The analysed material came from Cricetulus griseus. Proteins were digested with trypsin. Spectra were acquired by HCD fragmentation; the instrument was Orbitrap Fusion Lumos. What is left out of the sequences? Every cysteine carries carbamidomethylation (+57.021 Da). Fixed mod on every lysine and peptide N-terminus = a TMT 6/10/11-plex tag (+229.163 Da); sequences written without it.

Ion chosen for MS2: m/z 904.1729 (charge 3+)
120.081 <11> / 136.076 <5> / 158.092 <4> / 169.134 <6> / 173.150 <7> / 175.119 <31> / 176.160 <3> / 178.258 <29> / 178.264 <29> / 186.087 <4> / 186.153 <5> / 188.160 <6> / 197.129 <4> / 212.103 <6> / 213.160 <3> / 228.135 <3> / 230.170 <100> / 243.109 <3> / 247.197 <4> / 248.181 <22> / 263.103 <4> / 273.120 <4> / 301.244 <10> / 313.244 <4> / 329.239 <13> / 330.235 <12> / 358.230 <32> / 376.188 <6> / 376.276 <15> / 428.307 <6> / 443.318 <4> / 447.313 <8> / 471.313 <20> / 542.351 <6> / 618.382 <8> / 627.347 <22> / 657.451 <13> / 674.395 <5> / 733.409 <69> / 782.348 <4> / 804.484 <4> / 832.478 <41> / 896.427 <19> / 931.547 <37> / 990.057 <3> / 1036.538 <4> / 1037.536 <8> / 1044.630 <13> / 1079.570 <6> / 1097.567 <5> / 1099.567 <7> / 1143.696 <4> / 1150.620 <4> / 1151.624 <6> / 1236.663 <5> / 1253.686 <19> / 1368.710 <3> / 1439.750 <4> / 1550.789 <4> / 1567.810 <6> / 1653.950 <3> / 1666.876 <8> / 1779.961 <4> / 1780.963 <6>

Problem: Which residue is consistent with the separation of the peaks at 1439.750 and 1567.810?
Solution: Difference 128.060, in line with glutamine (Q) (residue mass 128.059).

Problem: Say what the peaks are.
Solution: {"whole tag": 230.170, "b4": 733.409, "b5": 832.478, "b6": 931.547, "b1": 358.230, "y1": 175.119, "y8++": 627.347, "b2": 471.313, "y8": 1253.686, "y7": 896.427, "b7": 1044.630, "a1": 330.235, "F immonium": 120.081, "y12": 1666.876, "b3": 618.382, "int(LFD)": 376.188, "int(PN)": 212.103, "y11": 1567.810, "y13 13C": 1780.963, "y8-NH3": 1236.663, "y1-NH3": 158.092, "y10": 1439.750, "a2": 443.318, "y6-NH3": 782.348, "y11-NH3": 1550.789, "a5": 804.484, "b8": 1143.696, "int(FD)": 263.103, "y2-NH3": 273.120, "y13": 1779.961, "int(VQ)": 228.135, "y9": 1368.710, "int(VI)": 213.160}

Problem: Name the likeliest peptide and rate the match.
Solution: QLFDVVIVQADKPNFFTDR (0.99)

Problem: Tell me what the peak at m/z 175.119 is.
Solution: m/z 175.119 is y1: the last residue (R), charge 1+.

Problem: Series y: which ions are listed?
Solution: y1, y7, y8, y9, y10, y11, y12 and y13.

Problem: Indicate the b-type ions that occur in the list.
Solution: b1, b2, b3, b4, b5, b6, b7 and b8.

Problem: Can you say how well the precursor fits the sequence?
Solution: Referenced to the computed m/z of 904.1705, the error is +2.7 ppm.